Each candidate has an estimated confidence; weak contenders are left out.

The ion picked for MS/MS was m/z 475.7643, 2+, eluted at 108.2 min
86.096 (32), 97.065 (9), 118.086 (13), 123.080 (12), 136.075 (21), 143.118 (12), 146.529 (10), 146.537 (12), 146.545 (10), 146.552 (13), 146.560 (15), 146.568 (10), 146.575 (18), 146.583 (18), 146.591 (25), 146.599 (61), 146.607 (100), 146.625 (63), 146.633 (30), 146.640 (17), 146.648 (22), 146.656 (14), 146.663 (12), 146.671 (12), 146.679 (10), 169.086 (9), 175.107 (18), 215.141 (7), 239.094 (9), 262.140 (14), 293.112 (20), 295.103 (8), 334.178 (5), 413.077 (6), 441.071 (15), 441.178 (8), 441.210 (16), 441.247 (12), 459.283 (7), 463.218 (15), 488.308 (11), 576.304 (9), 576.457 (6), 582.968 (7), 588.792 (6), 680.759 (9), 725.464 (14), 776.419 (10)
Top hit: GLYELLSGV 99%
Mods: none
Monoisotopic mass: 949.5120 Da
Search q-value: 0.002
Species: Homo sapiens
Measured neutral mass: 949.514 Da
Residues whose order the peaks leave open: G1-Y3
Fragment matches:
86.096 32 L/I immonium
97.065 9 unassigned
118.086 13 y1+
123.080 12 unassigned
136.075 21 Y immonium
143.118 12 a2+
146.529 10 unassigned
146.537 12 unassigned
146.545 10 unassigned
146.552 13 unassigned
146.560 15 unassigned
146.568 10 unassigned
146.575 18 unassigned
146.583 18 unassigned
146.591 25 unassigned
146.599 61 unassigned
146.607 100 unassigned
146.625 63 unassigned
146.633 30 unassigned
146.640 17 unassigned
146.648 22 unassigned
146.656 14 unassigned
146.663 12 unassigned
146.671 12 unassigned
146.679 10 unassigned
169.086 9 unassigned
175.107 18 y2+
215.141 7 unassigned
239.094 9 unassigned
262.140 14 y3+
293.112 20 unassigned
295.103 8 unassigned
334.178 5 b3+
413.077 6 unassigned
441.071 15 unassigned
441.178 8 unassigned
441.210 16 unassigned
441.247 12 unassigned
459.283 7 unassigned
463.218 15 b4+
488.308 11 y5+
576.304 9 b5+
576.457 6 unassigned
582.968 7 unassigned
588.792 6 unassigned
680.759 9 unassigned
725.464 14 unassigned
776.419 10 b7+

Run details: The sample material stems from Homo sapiens. Sample details: run type: fraction series; strain: SK-N-MC expressing HLA-A*02:01; material: cells; health: Ewing sarcoma; treatment: untreated; extract: HLA class I peptides (bb7.2 immunoprecipitation); fraction: 10. Sample preparation did not include digestion with a protease. Instrument | Orbitrap Fusion.